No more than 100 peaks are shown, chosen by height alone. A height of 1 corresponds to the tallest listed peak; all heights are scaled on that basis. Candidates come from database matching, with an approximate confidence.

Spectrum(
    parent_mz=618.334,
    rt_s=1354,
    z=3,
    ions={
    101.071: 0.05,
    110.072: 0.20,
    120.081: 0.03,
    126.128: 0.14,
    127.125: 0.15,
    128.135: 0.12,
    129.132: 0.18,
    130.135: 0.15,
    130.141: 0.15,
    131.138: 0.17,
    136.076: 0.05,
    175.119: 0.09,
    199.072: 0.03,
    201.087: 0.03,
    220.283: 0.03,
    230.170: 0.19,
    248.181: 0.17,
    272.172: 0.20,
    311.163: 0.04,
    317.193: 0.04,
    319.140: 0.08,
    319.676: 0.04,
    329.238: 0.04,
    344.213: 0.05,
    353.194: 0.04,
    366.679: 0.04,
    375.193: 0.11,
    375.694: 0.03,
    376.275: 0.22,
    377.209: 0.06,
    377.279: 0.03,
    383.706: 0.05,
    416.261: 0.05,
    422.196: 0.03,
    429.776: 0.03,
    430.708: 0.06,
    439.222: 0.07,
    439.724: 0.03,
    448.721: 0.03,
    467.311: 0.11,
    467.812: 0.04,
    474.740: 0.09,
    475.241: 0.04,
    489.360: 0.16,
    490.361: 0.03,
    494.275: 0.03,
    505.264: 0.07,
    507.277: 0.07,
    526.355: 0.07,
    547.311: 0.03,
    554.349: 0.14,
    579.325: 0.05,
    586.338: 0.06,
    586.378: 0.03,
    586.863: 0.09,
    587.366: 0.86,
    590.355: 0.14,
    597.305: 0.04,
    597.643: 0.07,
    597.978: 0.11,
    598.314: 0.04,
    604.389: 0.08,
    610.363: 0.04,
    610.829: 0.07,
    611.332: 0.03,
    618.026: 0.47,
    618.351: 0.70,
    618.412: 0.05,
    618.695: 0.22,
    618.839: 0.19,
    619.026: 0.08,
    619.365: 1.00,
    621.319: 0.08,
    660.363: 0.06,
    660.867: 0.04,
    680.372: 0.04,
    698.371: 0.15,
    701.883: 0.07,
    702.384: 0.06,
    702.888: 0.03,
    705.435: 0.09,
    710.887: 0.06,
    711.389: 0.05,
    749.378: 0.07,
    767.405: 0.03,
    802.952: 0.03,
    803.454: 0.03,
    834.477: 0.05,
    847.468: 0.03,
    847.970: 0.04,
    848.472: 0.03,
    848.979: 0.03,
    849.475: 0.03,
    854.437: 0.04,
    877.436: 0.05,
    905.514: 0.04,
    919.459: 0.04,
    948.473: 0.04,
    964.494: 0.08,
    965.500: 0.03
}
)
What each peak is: 101.071 [imm. Q], 126.128 [reporter ion], 127.125 [reporter ion], 128.135 [reporter ion], 129.132 [reporter ion], 130.135 [reporter ion], 130.141 [reporter ion], 131.138 [reporter ion], 136.076 [imm. Y], 230.170 [tag ion], 344.213 [b1], 376.275 [y1], 377.279 [y1 13C], 489.360 [y2], 490.361 [y2 13C], 507.277 [b2], 586.378 [y3-H2O], 604.389 [y3], 621.319 [b3], 705.435 [y4], 749.378 [b4], 834.477 [y5], 877.436 [b5], 905.514 [y6], 948.473 [b6]
Putative peptide: [TMT6plex]-NYNQQAAETDLK[TMT6plex] [near certain]
Modifications: a TMT 6/10/11-plex tag on the N-terminus and a TMT 6/10/11-plex tag on K12
Elemental formula: C74[13C]8H131N19[15N]2O27
Calculated monoisotopic mass: 1851.9732 Da
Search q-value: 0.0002
From protein: Hydantoinase/oxoprolinase family protein (DQK91_07340, A0A6P1ZMB1)
Protein positions: 487-498
Observed mass: 1851.980 Da

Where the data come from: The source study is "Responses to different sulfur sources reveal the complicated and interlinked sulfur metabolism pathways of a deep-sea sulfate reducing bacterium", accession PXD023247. The sample was sourced from Oceanidesulfovibrio marinus. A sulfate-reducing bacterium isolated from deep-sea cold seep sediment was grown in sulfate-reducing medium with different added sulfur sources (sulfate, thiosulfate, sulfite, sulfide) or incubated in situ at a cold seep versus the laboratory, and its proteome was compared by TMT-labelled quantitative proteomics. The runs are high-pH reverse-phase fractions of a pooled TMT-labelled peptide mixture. Conditions of this sample: run type: fraction series; strain: CS1; material: cells. The peptides come from proteins digested with trypsin. The fragmentation method was HCD, and the measurements were made on Q Exactive Plus.